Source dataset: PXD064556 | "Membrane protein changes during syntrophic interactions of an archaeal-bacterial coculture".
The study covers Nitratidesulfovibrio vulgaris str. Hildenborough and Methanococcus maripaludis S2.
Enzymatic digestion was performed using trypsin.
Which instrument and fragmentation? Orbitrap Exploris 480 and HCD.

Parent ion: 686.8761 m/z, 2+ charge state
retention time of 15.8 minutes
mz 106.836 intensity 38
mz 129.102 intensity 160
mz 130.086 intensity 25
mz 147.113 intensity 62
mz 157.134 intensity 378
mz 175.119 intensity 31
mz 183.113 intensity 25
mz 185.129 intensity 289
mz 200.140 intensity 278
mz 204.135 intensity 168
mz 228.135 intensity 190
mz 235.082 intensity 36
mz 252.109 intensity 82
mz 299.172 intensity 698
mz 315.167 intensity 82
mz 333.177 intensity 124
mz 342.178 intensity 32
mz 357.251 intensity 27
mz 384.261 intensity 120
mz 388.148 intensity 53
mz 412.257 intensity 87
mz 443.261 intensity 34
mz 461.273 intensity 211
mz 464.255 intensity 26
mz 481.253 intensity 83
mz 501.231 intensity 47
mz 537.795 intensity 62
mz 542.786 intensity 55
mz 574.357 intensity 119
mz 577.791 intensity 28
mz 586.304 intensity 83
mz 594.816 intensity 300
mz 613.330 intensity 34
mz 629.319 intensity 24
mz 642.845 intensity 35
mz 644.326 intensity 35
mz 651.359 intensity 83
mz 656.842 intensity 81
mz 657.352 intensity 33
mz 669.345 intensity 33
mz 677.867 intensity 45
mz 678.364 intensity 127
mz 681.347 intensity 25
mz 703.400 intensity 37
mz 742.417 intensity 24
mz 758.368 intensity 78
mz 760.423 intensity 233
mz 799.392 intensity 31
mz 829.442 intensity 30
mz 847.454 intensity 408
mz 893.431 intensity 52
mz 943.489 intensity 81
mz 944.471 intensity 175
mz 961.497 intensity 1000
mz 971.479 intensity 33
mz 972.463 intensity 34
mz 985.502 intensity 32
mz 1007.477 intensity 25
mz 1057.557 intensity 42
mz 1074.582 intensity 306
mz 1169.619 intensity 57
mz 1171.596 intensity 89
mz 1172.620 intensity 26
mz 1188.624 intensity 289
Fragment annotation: 147.11 -> y(1), 204.14 -> y(2), 333.18 -> y(3), 461.27 -> y(4), 574.36 -> y(5), 703.40 -> y(6), 760.42 -> y(7), 847.45 -> y(8), 961.50 -> y(9), 481.25 -> y(9)++, 1074.58 -> y(10), 537.80 -> y(10)++, 1188.62 -> y(11), 594.82 -> y(11)++, 651.36 -> y(12)++, 185.13 -> b(2), 299.17 -> b(3), 412.26 -> b(4), 613.33 -> b(6), 799.39 -> b(8), 1169.62 -> b(11), 129.10 -> y(1)-H2O, 130.09 -> y(1)-NH3, 315.17 -> y(3)-H2O, 443.26 -> y(4)-H2O, 742.42 -> y(7)-H2O, 829.44 -> y(8)-H2O, 943.49 -> y(9)-H2O, 944.47 -> y(9)-NH3, 1057.56 -> y(10)-NH3, 1171.60 -> y(11)-NH3, 586.30 -> y(11)-NH3++, 642.85 -> y(12)-NH3++, 157.13 -> a(2), 384.26 -> a(4), 677.87 -> parent-H2O++, 678.36 -> parent-NH3++, 200.14 -> internal-LN-CO, 228.14 -> internal-LN, 342.18 -> internal-NIN, 388.15 -> internal-NSGE
Call: ALNINSGEIKEGK
Match confidence: confident
Mods: none; Chemical formula: C58H101N17O21; Calculated monoisotopic mass: 1371.7358 Da; Error: +1.3 ppm; Matched intensity: 88%; Backbone bonds with an ion: 12 of 12; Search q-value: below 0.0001; Source protein: 5'-deoxyadenosine deaminase (dadD, Q6LX61); Location: 341-353; Taxon: Methanococcus maripaludis; Observed mass: 1371.738 Da